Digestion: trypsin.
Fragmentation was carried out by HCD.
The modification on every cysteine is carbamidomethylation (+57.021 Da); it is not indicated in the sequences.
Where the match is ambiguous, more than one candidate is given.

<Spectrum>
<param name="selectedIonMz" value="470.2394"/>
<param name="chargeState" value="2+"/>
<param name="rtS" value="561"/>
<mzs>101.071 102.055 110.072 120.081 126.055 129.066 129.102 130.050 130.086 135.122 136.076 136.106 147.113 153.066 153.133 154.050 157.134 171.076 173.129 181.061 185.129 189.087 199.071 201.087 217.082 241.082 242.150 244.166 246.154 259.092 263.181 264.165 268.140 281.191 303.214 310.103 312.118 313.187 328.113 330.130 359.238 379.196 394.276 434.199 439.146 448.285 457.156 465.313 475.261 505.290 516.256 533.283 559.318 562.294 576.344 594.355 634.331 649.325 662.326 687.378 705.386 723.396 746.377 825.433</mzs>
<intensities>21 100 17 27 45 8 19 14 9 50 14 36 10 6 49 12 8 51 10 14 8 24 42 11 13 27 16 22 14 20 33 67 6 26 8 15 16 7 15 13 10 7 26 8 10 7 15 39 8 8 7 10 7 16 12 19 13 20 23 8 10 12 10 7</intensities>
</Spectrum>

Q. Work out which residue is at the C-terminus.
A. The residue is lysine (K).

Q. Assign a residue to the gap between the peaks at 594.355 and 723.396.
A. That is a gap of 129.041, so it matches glutamate (E) (residue mass 129.043).

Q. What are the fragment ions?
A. y1 153.133, y2 281.191, y3 394.276, y4 465.313, y5 594.355, y6 723.396, b2 217.082, y1-H2O 135.122, y1-NH3 136.106, y2-H2O 263.181, y2-NH3 264.165, y4-NH3 448.285, y5-H2O 576.344, y6-H2O 705.386, b2-H2O 199.071, b3-H2O 328.113, b4-H2O 457.156, a1 102.055, a2 189.087, internal AL-CO 157.134, internal AL 185.129, internal EA 201.087, internal EE-H2O 241.082, internal LQ 242.150, internal EE 259.092, internal EEA-H2O 312.118, internal ALQ 313.187, internal EEA 330.130, Imm-Q 101.071

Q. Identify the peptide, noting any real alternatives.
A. ESEEALQK[Label:13C(6)] [high, 99%]

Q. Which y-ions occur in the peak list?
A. y1, y2, y3, y4, y5 and y6.

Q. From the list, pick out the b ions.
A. b2.